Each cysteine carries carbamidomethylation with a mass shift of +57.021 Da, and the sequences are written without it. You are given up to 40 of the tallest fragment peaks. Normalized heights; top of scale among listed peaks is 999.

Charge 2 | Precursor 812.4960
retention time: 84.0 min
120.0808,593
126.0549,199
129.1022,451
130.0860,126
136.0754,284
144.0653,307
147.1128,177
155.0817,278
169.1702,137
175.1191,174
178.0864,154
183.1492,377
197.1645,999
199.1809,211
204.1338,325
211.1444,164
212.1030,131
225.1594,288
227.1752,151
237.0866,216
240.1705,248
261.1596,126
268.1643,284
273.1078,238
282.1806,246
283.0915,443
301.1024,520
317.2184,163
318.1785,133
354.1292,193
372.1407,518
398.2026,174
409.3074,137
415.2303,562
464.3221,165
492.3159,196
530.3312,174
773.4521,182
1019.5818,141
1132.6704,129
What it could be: {"(+26.02)-VVGPILFVTAAGGVLGK": "highly likely"}
Monoisotopic mass: 1622.9760 Da | Explained intensity: 43% | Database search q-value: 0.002 | From protein: Permease, GntP family (TDE_0207, Q73R84) | Residues: 307-323 | Residues the ladder does not order: V1-V2, P4-I5, F7-V8, T9-A11, G12-V14
Peaks accounted for: imm F 120.0808, y1-H2O 129.1022, y1-NH3 130.0860, y1 147.1128, a2 197.1645, y2 204.1338, b2 225.1594, int(GPI) 268.1643, b3 282.1806, y3 317.2184, a5 464.3221, b5 492.3159, y6 530.3312, y9 773.4521, y11 1019.5818, y12 1132.6704

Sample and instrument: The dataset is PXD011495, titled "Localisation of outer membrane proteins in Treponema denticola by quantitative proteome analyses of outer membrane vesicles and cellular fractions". The specimen is from Treponema denticola ATCC 35405. Experimental condition: strain: ATCC 35405. Protease used: trypsin. Instrument | Q Exactive.